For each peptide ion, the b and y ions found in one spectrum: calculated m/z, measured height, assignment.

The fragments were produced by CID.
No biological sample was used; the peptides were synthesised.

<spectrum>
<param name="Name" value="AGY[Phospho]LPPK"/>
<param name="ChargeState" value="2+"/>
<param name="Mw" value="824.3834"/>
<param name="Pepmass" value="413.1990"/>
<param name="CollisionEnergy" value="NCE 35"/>
<mz_values>129.066 147.113 227.655 244.166 341.218 372.096 377.680 454.302 485.180 582.232 679.285 697.332 754.354</mz_values>
<intensity_values>7 8 1 12 100 34 16 10 59 15 11 20 14</intensity_values>
<label>"b2" "y1" "y4^2" "y2" "y3" "b3" "y6^2" "y4" "b4" "b5" "b6" "y5" "y6"</label>
</spectrum>

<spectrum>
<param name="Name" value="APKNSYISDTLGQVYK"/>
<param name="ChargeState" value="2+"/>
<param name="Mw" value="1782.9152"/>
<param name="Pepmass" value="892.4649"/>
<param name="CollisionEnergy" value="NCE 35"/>
<mz_values>297.192 310.176 409.245 411.235 498.267 537.303 594.325 595.806 643.835 661.330 688.346 707.409 737.880 774.414 808.456 819.412 856.946 861.446 923.483 976.473 1010.515 1077.521 1123.599 1190.605 1247.627 1286.663 1373.695 1375.685 1474.754 1487.738 1615.833 1637.817</mz_values>
<intensity_values>2 4 3 3 2 1 9 3 2 7 1 4 2 16 100 3 20 8 5 11 30 2 21 7 3 10 12 7 8 15 2 2</intensity_values>
<label>"b3" "y2" "y3" "b4" "b5" "y4" "y5" "b11^2" "y11^2" "b6" "b13^2" "y6" "b14^2" "b7" "y7" "b15^2" "y15^2" "b8" "y8" "b9" "y9" "b10" "y10" "b11" "b12" "y11" "y12" "b13" "b14" "y13" "y14" "b15"</label>
</spectrum>

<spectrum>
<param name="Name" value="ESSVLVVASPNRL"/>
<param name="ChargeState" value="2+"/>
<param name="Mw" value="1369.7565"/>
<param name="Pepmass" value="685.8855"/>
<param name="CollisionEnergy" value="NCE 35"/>
<mz_values>288.203 304.114 402.246 403.182 484.798 499.299 516.266 577.848 586.331 615.335 620.338 657.368 714.403 756.436 785.440 855.505 872.472 968.589 969.525 1067.657 1083.568 1154.689</mz_values>
<intensity_values>1 2 2 2 1 54 7 1 100 17 68 50 14 57 39 33 19 14 6 3 1 1</intensity_values>
<label>"y2" "b3" "y3" "b4" "y9^2" "y4" "b5" "y11^2" "y5" "b6" "b12^2" "y6" "b7" "y7" "b8" "y8" "b9" "y9" "b10" "y10" "b11" "y11"</label>
</spectrum>

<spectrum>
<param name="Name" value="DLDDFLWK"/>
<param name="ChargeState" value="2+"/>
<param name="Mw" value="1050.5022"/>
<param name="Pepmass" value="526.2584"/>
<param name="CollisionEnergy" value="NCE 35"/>
<mz_values>229.118 333.192 344.145 446.276 459.172 468.745 593.345 606.241 708.372 719.325 823.398 905.404</mz_values>
<intensity_values>21 13 5 5 3 2 4 3 12 8 100 8</intensity_values>
<label>"b2" "y2" "b3" "y3" "b4" "y7^2" "y4" "b5" "y5" "b6" "y6" "b7"</label>
</spectrum>

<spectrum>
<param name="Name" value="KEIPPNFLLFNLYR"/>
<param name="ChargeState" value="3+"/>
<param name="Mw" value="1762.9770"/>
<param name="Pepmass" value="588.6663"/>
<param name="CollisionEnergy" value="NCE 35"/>
<mz_values>175.119 338.182 340.192 356.692 371.229 413.727 451.266 468.282 470.269 526.811 543.311 565.309 600.345 648.859 657.366 679.377 697.385 712.378 713.908 795.440 825.462 826.446 938.546 939.530 1052.614</mz_values>
<intensity_values>2 28 1 6 25 24 9 1 33 100 4 25 17 3 12 5 20 66 56 24 35 28 4 12 3</intensity_values>
<label>"y1" "y2" "b6^2" "y5^2" "b3" "b7^2" "y3" "b4" "b8^2" "b9^2" "y8^2" "y4" "b10^2" "y10^2" "b11^2" "b6" "y11^2" "y5" "b12^2" "b13^2" "y6" "b7" "y7" "b8" "b9"</label>
</spectrum>

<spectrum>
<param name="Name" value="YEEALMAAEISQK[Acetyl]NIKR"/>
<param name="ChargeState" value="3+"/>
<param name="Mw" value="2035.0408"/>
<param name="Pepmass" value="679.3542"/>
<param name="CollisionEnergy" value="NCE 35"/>
<mz_values>265.674 293.113 422.156 458.272 493.193 514.814 579.336 606.277 614.854 650.373 715.893 737.317 772.435 808.355 872.475 879.392 936.996</mz_values>
<intensity_values>1 13 4 3 4 2 3 5 9 18 19 2 28 28 100 1 4</intensity_values>
<label>"y4^2" "b2" "b3" "y7^2" "b4" "y8^2" "y9^2" "b5" "y10^2" "y11^2" "y12^2" "b6" "y13^2" "b7" "y15^2" "b8" "y16^2"</label>
</spectrum>

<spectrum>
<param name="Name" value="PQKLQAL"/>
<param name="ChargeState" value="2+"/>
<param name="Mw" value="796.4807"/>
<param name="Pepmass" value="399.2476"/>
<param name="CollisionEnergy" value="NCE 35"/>
<mz_values>132.102 203.139 226.119 298.182 331.198 333.700 350.721 354.214 444.282 467.298 572.377 595.356 666.393 700.435</mz_values>
<intensity_values>17 38 45 5 7 87 3 24 6 18 100 45 14 49</intensity_values>
<label>"y1" "y2" "b2" "b5^2" "y3" "b6^2" "y6^2" "b3" "y4" "b4" "y5" "b5" "b6" "y6"</label>
</spectrum>

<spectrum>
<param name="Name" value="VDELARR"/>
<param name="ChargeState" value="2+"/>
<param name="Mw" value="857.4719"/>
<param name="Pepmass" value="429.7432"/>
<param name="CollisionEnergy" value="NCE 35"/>
<mz_values>175.119 215.103 258.174 322.696 331.220 342.687 344.145 380.209 402.257 515.341 684.367</mz_values>
<intensity_values>8 5 13 100 1 1 3 6 6 2 6</intensity_values>
<label>"y1" "b2" "y4^2" "y5^2" "y2" "b6^2" "b3" "y6^2" "y3" "y4" "b6"</label>
</spectrum>